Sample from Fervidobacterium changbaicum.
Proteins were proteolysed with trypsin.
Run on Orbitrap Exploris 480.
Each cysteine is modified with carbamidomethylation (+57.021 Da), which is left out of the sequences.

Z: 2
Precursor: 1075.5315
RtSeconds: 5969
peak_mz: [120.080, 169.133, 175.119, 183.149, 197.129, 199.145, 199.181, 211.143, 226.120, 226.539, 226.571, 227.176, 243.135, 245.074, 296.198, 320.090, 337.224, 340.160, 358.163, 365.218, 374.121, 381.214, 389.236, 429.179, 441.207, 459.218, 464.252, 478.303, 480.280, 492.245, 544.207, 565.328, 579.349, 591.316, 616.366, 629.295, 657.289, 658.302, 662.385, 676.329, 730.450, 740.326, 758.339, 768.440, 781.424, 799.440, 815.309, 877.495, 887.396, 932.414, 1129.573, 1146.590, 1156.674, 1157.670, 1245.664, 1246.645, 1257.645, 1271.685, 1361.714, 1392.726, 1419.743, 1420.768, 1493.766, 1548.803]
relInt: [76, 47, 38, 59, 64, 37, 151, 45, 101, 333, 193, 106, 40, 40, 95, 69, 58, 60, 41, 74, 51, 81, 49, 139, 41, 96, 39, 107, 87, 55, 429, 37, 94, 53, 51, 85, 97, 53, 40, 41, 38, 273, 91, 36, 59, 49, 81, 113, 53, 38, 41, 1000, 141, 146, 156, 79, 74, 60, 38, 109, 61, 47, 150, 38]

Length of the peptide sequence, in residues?
19 residues in total.

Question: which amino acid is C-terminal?
Arginine (R).

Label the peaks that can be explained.
1146.590: y(10)
544.207: b(5)
740.326: b(7)-H2O
1245.664: y(11)
199.181: internal-LI-CO
1493.766: y(13)
429.179: b(4)
877.495: y(7)
1392.726: y(12)
227.176: internal-LI
657.289: b(6)
758.339: b(7)
629.295: a(6)
120.080: imm F
320.090: internal-GM(+15.99)D
197.129: a(2)
887.396: b(8)-H2O
616.366: y(5)
1129.573: y(10)-NH3
175.119: y(1)

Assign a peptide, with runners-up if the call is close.
(-17.03)-QLGM(+15.99)DITFVPGDFNTLINR (99%)